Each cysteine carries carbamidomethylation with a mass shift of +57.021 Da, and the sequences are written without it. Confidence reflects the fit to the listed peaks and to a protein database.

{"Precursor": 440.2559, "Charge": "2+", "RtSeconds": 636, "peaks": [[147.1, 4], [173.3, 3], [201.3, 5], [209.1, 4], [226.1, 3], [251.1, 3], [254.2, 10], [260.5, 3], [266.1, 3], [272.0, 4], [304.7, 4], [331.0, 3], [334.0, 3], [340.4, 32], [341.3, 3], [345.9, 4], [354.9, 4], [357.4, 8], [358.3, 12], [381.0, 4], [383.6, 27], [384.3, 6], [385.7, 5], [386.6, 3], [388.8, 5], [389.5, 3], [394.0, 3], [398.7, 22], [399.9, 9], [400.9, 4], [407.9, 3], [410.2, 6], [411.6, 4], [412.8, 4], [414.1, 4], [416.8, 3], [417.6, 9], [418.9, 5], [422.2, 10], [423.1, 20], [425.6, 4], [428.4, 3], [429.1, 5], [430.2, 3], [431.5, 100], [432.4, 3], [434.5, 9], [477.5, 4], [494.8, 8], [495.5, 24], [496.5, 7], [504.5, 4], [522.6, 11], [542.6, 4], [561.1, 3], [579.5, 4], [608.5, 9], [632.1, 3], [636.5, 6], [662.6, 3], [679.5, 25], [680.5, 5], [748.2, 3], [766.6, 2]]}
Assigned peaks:
147.1  y1+ +K
358.3  y3+ +NP
495.5  y4+ +H
608.5  y5+ +I
679.5  y6+ +A
766.6  y7+ +S
201.3  b2+ +LS
522.6  b5+ +AIH
636.5  b6+ +N
254.2  b3-H2O+
504.5  b5-H2O+
173.3  a2+
357.4  a4+
340.4  y6++ or y3-H2O+
431.5  p-H2O++
496.5  y4+ iso1
680.5  y6+ iso1
Best candidate: LSAIHNPK (prob. 99%)
PTMs: none | Chemical formula: C39H66N12O11 | Precursor mass error: -0.2 ppm | Backbone bonds with an ion: 7 of 7 | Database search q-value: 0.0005 | Precursor neutral mass: 878.497 Da

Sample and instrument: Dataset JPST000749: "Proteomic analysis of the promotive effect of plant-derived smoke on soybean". The sample: organism: Glycine max (soybean). Proteolysis: trypsin. Acquisition was done on LTQ Orbitrap. Fragments were measured at unit resolution, so match them within 0.5 m/z.